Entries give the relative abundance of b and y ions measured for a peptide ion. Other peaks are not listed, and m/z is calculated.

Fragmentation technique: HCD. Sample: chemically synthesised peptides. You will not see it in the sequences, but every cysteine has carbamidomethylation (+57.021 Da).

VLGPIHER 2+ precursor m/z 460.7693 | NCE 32
175.119: 12% [y(1)]
213.160: 40% [b(2)]
270.181: 8% [b(3)]
277.656: 1% [y(4)++]
304.162: 20% [y(2)]
326.182: 24% [y(5)++]
354.693: 54% [y(6)++]
411.235: 18% [y(7)++]
441.220: 32% [y(3)]
554.305: 27% [y(4)]
617.377: 5% [b(6)]
651.357: 99% [y(5)]
708.379: 100% [y(6)]
821.463: 14% [y(7)]

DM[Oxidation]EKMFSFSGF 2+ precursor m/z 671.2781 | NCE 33
166.086: 100% [y(1)]
223.108: 56% [y(2)]
263.070: 14% [b(2)]
310.140: 18% [y(3)]
392.112: 9% [b(3)]
443.178: 2% [b(7)++]
457.208: 3% [y(4)]
520.207: 5% [b(4)]
651.248: 8% [b(5)]
691.309: 2% [y(6)]
798.316: 9% [b(6)]
885.348: 10% [b(7)]
950.444: 3% [y(8)]
1032.417: 4% [b(8)]
1079.487: 2% [y(9)]
1119.448: 1% [b(9)]

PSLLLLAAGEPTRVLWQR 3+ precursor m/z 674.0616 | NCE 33
175.119: 10% [y(1)]
185.092: 24% [b(2)]
298.176: 39% [b(3)]
411.260: 24% [b(4)]
489.257: 1% [y(3)]
524.344: 10% [b(5)]
528.309: 17% [y(8)++]
592.830: 1% [y(9)++]
621.341: 16% [y(10)++]
637.428: 3% [b(6)]
656.860: 29% [y(11)++]
692.378: 74% [y(12)++]
748.920: 98% [y(13)++]
805.462: 100% [y(14)++]
862.004: 60% [y(15)++]
918.546: 33% [y(16)++]
962.062: 47% [y(17)++]

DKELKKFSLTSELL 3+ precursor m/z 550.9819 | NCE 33
132.102: 100% [y(1)]
244.129: 16% [b(2)]
245.186: 23% [y(2)]
373.172: 16% [b(3)]
486.256: 11% [b(4)]
488.777: 1% [b(8)++]
545.319: 6% [b(9)++]
595.843: 11% [b(10)++]
614.351: 5% [b(5)]
639.359: 14% [b(11)++]
703.880: 59% [b(12)++]
742.446: 3% [b(6)]
760.422: 18% [b(13)++]
889.514: 2% [b(7)]
976.546: 2% [b(8)]
1089.630: 2% [b(9)]
1190.678: 2% [b(10)]

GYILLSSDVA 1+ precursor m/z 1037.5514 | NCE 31
189.123: 3% [y(2)]
221.092: 14% [b(2)]
334.176: 100% [b(3)]
447.260: 56% [b(4)]
560.344: 14% [b(5)]
647.376: 6% [b(6)]
849.435: 2% [b(8)]

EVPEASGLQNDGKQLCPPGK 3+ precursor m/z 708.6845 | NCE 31
147.113: 8% [y(1)]
204.134: 1% [y(2)]
229.118: 15% [b(2)]
301.187: 21% [y(3)]
398.240: 100% [y(4)]
464.258: 3% [y(8)++]
492.768: 12% [y(9)++]
558.270: 17% [y(5)]
607.303: 4% [y(11)++]
613.283: 5% [b(6)]
663.320: 3% [b(13)++]
671.333: 14% [y(12)++]
727.875: 4% [y(13)++]
756.385: 19% [y(14)++]
783.388: 10% [b(8)]
783.892: 5% [b(15)++]
799.413: 13% [y(7)]
799.901: 36% [y(15)++]
835.420: 68% [y(16)++]
899.941: 38% [y(17)++]
948.468: 55% [y(18)++]
984.530: 9% [y(9)]
1099.556: 4% [y(10)]
1213.599: 6% [y(11)]
1341.658: 4% [y(12)]

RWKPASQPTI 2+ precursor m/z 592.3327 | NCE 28
132.102: 2% [y(1)]
233.150: 10% [y(2)]
330.202: 76% [y(3)]
343.188: 3% [b(2)]
427.735: 11% [b(7)++]
458.261: 2% [y(4)]
471.283: 21% [b(3)]
476.262: 13% [b(8)++]
526.785: 26% [b(9)++]
568.335: 2% [b(4)]
639.373: 8% [b(5)]
713.383: 10% [y(7)]
726.405: 7% [b(6)]
841.478: 1% [y(8)]
854.463: 100% [b(7)]

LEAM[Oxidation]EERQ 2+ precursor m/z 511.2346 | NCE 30
147.076: 38% [y(1)]
243.134: 58% [b(2)]
303.178: 11% [y(2)]
314.171: 15% [b(3)]
354.653: 12% [y(5)++]
390.171: 25% [y(6)++]
432.220: 13% [y(3)]
561.263: 34% [y(4)]
708.298: 26% [y(5)]
779.335: 100% [y(6)]
908.378: 23% [y(7)]

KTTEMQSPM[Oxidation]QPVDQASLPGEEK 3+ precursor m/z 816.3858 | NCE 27
147.113: 1% [y(1)]
230.150: 2% [b(2)]
276.155: 6% [y(2)]
331.198: 1% [b(3)]
403.689: 2% [b(7)++]
405.198: 1% [y(3)]
452.216: 2% [b(8)++]
462.219: 5% [y(4)]
525.733: 7% [b(9)++]
559.272: 100% [y(5)]
589.763: 8% [b(10)++]
591.281: 8% [b(5)]
635.320: 32% [y(12)++]
638.289: 5% [b(11)++]
672.356: 14% [y(6)]
687.823: 4% [b(12)++]
699.349: 1% [y(13)++]
719.339: 16% [b(6)]
745.337: 3% [b(13)++]
759.388: 33% [y(7)]
806.371: 36% [b(7)]
809.366: 2% [b(14)++]
821.393: 13% [y(15)++]
830.425: 26% [y(8)]
844.885: 5% [b(15)++]
864.909: 4% [y(16)++]
888.401: 1% [b(16)++]
903.424: 3% [b(8)]
944.943: 1% [b(17)++]
958.484: 15% [y(9)]
994.459: 1% [y(18)++]
1050.459: 17% [b(9)]
1073.511: 42% [y(10)]
1172.579: 7% [y(11)]
1178.518: 32% [b(10)]
1269.632: 42% [y(12)]
1374.639: 4% [b(12)]
1397.691: 2% [y(13)]
1489.666: 1% [b(13)]

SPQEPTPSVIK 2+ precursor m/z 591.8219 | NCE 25
147.113: 7% [y(1)]
185.092: 15% [b(2)]
260.197: 8% [y(2)]
313.151: 8% [b(3)]
371.229: 10% [y(7)++]
442.193: 48% [b(4)]
499.779: 9% [y(9)++]
543.350: 13% [y(5)]
548.306: 38% [y(10)++]
640.294: 3% [b(6)]
644.398: 3% [y(6)]
741.451: 100% [y(7)]
824.378: 1% [b(8)]
870.493: 23% [y(8)]
923.447: 5% [b(9)]
998.552: 16% [y(9)]
1036.531: 4% [b(10)]

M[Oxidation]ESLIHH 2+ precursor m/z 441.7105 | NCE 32
156.077: 100% [y(1)]
277.085: 13% [b(2)]
293.136: 29% [y(2)]
364.117: 8% [b(3)]
406.220: 17% [y(3)]
477.201: 3% [b(4)]
519.304: 10% [y(4)]
590.285: 7% [b(5)]
606.336: 26% [y(5)]
727.344: 3% [b(6)]
735.378: 7% [y(6)]

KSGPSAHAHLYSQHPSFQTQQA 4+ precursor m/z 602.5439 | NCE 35
216.134: 21% [b(2)]
218.114: 67% [y(2)]
273.156: 6% [b(3)]
333.172: 10% [b(7)++]
346.172: 4% [y(3)]
368.690: 8% [b(8)++]
437.220: 63% [b(9)++]
457.241: 2% [b(5)]
493.762: 58% [b(10)++]
501.248: 25% [b(14)+++]
522.249: 4% [y(9)++]
528.278: 8% [b(6)]
533.599: 4% [b(15)+++]
562.610: 48% [b(16)+++]
575.294: 17% [b(11)++]
611.632: 50% [b(17)+++]
618.810: 10% [b(12)++]
654.319: 100% [b(18)+++]
665.337: 23% [b(7)]
682.839: 33% [b(13)++]
688.001: 25% [b(19)+++]
730.687: 8% [b(20)+++]
731.347: 6% [y(20)+++]
736.374: 25% [b(8)]
751.368: 77% [b(14)++]
773.374: 4% [b(21)+++]
799.895: 6% [b(15)++]
843.411: 10% [b(16)++]
873.433: 15% [b(9)]
916.945: 29% [b(17)++]
980.974: 15% [b(18)++]
986.517: 4% [b(10)]
1031.498: 8% [b(19)++]
1171.549: 4% [y(10)]
1236.612: 4% [b(12)]
1364.671: 4% [b(13)]